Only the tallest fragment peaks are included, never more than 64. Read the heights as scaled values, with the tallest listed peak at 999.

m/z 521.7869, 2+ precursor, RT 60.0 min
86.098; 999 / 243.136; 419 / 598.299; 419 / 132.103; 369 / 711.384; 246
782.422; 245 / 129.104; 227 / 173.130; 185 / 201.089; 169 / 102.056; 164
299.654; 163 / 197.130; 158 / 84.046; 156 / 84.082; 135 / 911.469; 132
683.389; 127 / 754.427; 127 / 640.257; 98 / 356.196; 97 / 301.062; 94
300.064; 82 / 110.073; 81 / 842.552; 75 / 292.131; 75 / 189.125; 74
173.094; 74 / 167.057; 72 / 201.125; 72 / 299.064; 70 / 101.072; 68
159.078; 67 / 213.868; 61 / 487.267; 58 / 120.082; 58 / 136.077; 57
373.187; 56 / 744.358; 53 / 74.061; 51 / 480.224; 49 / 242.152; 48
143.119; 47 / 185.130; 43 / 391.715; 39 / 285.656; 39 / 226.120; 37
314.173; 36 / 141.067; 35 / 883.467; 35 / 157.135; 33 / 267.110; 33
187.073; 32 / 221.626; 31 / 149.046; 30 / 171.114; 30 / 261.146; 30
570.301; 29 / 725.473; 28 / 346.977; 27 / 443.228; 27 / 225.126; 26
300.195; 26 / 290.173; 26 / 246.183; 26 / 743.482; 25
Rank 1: RESPQLAEL, near certain, 99%
Mods: none
Error: +13.2 ppm
Explained intensity: 64%
Backbone bonds with an ion: 5 of 8
Protein match: Nuclear pore complex protein Nup205 (NUP205, Q92621)
Protein positions: 1054-1062
Protein's organism: Homo sapiens
Precursor neutral mass: 1041.559 Da
Annotation:
86.098; 999 imm L/I / 243.136; 419 y2-H2O / 598.299; 419 b5 / 132.103; 369 y1 / 711.384; 246 b6
782.422; 245 b7 / 129.104; 227 n/a / 173.130; 185 n/a / 201.089; 169 internal AE / 102.056; 164 imm E
299.654; 163 b5 2+ / 197.130; 158 n/a / 84.046; 156 imm E-H2O / 84.082; 135 n/a / 911.469; 132 b8
683.389; 127 a6 / 754.427; 127 a7 / 640.257; 98 n/a / 356.196; 97 b6 2+ / 301.062; 94 n/a
300.064; 82 n/a / 110.073; 81 n/a / 842.552; 75 n/a / 292.131; 75 n/a / 189.125; 74 n/a
173.094; 74 internal AE-CO / 167.057; 72 n/a / 201.125; 72 n/a / 299.064; 70 n/a / 101.072; 68 imm Q
159.078; 67 n/a / 213.868; 61 n/a / 487.267; 58 n/a / 120.082; 58 n/a / 136.077; 57 n/a
373.187; 56 b3 / 744.358; 53 n/a / 74.061; 51 n/a / 480.224; 49 n/a / 242.152; 48 internal QL
143.119; 47 n/a / 185.130; 43 internal LA / 391.715; 39 b7 2+ / 285.656; 39 n/a / 226.120; 37 internal PQ
314.173; 36 y3-H2O / 141.067; 35 n/a / 883.467; 35 a8 / 157.135; 33 internal LA-CO / 267.110; 33 n/a
187.073; 32 n/a / 221.626; 31 n/a / 149.046; 30 n/a / 171.114; 30 n/a / 261.146; 30 y2
570.301; 29 a5 / 725.473; 28 n/a / 346.977; 27 n/a / 443.228; 27 n/a / 225.126; 26 n/a
300.195; 26 n/a / 290.173; 26 n/a / 246.183; 26 n/a / 743.482; 25 n/a

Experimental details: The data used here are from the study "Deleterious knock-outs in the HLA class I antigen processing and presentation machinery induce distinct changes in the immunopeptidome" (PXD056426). In terms of species, the sample is from Homo sapiens. HLA-I complexes immunoprecipitated with cross-linked W6/32 antibody from 10^8 cells, C18 desalting, iRT spike-in; Easy-nLC 1200 with 450 mm C18 column, 120 min gradient, Q Exactive HF-X, DDA Top20 and DIA. Sample conditions: strain: HAP1; material: cultured cells; extract: HLA class I immunopeptides (W6/32 immunoprecipitation). Enzyme field: none; sample not digested. Fragmentation was done with HCD.